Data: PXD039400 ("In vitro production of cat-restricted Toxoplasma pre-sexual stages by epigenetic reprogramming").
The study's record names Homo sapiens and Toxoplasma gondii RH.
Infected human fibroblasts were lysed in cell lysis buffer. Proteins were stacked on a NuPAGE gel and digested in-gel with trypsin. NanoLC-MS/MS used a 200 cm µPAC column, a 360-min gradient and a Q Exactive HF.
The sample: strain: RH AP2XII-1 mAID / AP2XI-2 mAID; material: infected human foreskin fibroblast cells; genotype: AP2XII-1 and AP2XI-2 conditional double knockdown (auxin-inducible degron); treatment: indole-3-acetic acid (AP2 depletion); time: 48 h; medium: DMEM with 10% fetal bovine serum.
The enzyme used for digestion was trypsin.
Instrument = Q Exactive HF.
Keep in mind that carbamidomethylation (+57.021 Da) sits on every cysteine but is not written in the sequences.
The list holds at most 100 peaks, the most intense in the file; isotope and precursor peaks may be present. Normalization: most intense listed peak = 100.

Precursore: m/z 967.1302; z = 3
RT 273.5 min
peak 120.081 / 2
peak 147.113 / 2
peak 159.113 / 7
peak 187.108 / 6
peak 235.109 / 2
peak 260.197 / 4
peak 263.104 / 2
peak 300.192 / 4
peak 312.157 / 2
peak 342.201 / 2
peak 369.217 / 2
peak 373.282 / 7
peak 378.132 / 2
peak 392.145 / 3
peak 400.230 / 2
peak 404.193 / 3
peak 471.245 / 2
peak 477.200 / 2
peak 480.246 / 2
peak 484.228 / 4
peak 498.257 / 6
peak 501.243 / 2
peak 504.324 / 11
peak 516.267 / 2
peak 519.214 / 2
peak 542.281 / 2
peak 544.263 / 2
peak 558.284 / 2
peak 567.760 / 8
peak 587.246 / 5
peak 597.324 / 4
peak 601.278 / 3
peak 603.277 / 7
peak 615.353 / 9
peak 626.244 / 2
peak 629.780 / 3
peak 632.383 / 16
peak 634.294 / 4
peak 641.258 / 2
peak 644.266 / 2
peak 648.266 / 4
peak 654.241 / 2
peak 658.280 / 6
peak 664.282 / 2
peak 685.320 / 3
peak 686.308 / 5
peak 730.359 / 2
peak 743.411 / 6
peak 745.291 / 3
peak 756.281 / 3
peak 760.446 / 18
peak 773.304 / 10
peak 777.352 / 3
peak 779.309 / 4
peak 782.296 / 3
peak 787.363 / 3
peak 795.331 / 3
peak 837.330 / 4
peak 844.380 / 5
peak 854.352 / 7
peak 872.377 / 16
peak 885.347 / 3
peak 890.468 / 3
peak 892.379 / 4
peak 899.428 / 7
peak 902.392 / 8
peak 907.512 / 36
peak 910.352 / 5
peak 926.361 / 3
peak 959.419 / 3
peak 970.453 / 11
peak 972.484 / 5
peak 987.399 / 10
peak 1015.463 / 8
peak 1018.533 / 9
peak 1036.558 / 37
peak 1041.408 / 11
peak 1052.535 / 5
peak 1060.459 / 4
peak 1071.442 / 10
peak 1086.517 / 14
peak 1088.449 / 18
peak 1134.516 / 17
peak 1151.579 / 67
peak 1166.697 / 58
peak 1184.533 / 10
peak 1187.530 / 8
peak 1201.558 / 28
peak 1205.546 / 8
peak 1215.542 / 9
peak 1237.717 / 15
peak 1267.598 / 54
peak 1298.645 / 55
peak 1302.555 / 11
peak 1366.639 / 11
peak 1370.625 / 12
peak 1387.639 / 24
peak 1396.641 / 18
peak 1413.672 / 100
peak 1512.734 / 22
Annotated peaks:
147.113,y1
260.197,y2
373.282,y3
504.324,y4
632.383,y5
760.446,y6
907.512,y7
1036.558,y8
1151.579,y9
1298.645,y10
1413.672,y11
1512.734,y12
187.108,b2
300.192,b3
516.267,b5
730.359,b7
1201.558,b11
1387.639,b13
1134.516,b20^2
615.353,y5-17
743.411,y6-17
1018.533,y8-18
1396.641,y11-17
369.217,b4-18
498.257,b5-18
597.324,b6-18
1184.533,b11-17
1370.625,b13-17
685.320,b13-18^2
159.113,a2
235.109,internal DF-28
263.104,internal DF
378.132,internal DFD
392.145,internal FDE
404.193,internal FQQ
477.200,internal VDFD
120.081,imm(F)
Match: SVLSEVDKNNDGEVDFDEFQQMLLK - 99%
Theoretical neutral mass: 2898.3593 Da | Precursor error: +3.3 ppm | Share of listed intensity explained: 55% | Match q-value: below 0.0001 | Precursor neutral mass: 2898.369 Da